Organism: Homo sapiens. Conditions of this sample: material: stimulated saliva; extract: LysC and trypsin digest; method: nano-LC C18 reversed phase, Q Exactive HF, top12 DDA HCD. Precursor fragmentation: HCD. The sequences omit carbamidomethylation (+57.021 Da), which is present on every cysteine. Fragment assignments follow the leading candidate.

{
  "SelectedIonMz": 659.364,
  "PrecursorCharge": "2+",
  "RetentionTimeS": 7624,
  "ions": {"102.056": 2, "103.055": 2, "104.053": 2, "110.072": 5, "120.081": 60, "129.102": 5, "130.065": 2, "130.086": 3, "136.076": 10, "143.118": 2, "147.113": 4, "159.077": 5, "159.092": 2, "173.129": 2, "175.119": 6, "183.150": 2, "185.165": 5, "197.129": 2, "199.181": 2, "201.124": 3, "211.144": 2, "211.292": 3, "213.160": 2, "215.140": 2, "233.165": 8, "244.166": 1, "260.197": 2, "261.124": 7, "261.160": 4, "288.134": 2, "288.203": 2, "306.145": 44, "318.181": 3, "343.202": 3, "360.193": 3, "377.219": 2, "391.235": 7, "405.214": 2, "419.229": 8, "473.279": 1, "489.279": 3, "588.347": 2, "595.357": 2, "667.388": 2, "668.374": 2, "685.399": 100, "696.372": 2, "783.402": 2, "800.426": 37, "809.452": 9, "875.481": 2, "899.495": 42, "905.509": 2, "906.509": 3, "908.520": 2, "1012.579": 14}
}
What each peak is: y1 175.119, y2 288.203, y4 489.279, y5 588.347, y6 685.399, y6 2+ 343.202, y7 800.426, y8 899.495, y9 1012.579, b2 159.077, b3 306.145, b4 419.229, y6-H2O 667.388, y6-NH3 668.374, y7-NH3 783.402, b3-H2O 288.134, a4 391.235, int IV-CO 185.165, int PV 197.129, int IV 213.160, int FI-CO 233.165, int FI 261.160, int GFI 318.181, immonium F 120.081
First choice: TGFIVDPVSNLR
P(correct): 0.99
Modified residues: none
Bonds covered: 9 of 11
Source protein: Desmoplakin (DSP, P15924)
Residues: 2298-2309
Neutral mass: 1316.713 Da